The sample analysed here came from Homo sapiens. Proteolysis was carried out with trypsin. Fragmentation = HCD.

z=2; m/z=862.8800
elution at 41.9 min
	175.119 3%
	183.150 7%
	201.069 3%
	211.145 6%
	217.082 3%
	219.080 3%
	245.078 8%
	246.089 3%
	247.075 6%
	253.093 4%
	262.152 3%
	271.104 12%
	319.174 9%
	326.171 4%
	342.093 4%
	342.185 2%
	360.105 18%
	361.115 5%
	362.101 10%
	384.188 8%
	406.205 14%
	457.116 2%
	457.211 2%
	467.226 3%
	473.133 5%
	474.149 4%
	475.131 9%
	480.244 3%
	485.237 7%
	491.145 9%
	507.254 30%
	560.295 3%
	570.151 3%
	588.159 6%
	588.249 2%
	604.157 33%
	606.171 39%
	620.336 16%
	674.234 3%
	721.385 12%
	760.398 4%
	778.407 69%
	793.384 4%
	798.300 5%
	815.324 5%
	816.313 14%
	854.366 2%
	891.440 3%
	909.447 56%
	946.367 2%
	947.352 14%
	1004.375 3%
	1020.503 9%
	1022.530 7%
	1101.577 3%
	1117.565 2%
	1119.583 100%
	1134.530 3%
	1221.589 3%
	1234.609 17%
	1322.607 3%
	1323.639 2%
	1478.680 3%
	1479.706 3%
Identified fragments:
y1: 175.12
y2: 262.15
y3: 319.17
y4: 406.21
y5: 507.25
y6: 620.34
y7: 721.39
y8: 778.41
y9: 909.45
y10: 1022.53
y11: 1119.58
y11^2: 560.30
y12: 1234.61
y14: 1478.68
b2: 247.08
b3: 362.10
b4: 491.15
b5: 606.17
b7: 816.31
b8: 947.35
b9: 1004.38
y8-H2O: 760.40
y9-H2O: 891.44
y11-H2O: 1101.58
b4-H2O: 473.13
b5-H2O: 588.16
b7-H2O: 798.30
a2: 219.08
precursor-NH3^2: 854.37
internal-PI-CO: 183.15
internal-PI: 211.15
internal-DE-CO: 217.08
internal-DE: 245.08
internal-DPI: 326.17
internal-DDE-H2O: 342.09
internal-PIM: 342.19
internal-DDE: 360.11
internal-DPIM: 457.21
internal-DDED: 475.13
ID: MDDEDPIMGTITSGSR
Estimated probability: 0.99
Calculated monoisotopic mass: 1723.7393 Da; Matched intensity: 80%; Protein's organism: Homo sapiens